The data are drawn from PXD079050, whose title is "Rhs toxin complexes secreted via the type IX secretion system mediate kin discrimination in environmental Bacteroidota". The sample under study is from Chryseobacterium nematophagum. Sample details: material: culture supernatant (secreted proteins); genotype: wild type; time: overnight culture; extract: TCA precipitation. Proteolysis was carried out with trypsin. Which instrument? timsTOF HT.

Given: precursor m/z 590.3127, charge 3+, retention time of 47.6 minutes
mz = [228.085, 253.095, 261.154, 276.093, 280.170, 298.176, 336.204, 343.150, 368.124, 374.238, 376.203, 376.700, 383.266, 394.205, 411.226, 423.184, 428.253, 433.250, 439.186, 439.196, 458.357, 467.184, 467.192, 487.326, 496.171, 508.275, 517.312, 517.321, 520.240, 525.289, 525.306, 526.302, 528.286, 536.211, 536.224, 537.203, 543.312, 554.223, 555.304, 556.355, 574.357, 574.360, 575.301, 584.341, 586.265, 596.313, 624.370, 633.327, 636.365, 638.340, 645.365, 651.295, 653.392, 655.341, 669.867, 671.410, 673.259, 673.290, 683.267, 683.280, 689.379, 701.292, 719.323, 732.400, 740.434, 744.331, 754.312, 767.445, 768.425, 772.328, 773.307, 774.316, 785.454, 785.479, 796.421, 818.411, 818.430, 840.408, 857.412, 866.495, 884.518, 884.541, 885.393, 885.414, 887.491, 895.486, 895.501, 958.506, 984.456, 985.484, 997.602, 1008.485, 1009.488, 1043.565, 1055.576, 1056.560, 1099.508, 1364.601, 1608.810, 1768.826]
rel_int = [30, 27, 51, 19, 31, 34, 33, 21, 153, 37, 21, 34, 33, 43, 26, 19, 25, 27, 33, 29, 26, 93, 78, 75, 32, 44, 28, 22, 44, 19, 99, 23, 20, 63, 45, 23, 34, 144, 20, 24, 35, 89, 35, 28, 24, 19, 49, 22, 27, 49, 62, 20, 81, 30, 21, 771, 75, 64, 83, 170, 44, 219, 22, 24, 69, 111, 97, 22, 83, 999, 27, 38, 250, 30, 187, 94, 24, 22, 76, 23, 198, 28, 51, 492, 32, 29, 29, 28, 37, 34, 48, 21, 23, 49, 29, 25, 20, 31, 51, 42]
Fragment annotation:
253.095,b2
261.154,y2
298.176,internal PSL
336.204,y6(2+)
368.124,b3
374.238,y3
428.253,internal SLLN
439.196,a4
467.192,b4
487.326,y4
525.306,internal PSLLN
526.302,y10-NH3(2+)
536.211,b5-H2O
554.223,b5
556.355,y5-H2O
574.357,y5
653.392,y6-H2O
671.410,y6
683.280,b6-H2O
701.292,b6
744.331,a7
754.312,b7-H2O
767.445,y7-H2O
768.425,y7-NH3
772.328,b7
785.454,y7
857.412,a8
866.495,y8-H2O
884.518,y8
885.414,b8
997.602,y9
Putative peptide: DHDVSFAIVNPSLLNK [99%]
Modified residues: none | Elemental formula: C79H125N21O25 | Calculated monoisotopic mass: 1767.9155 Da | Precursor error: +0.4 ppm | Measured neutral mass: 1767.916 Da | Stretches of unproven order: D1-H2, N15-K16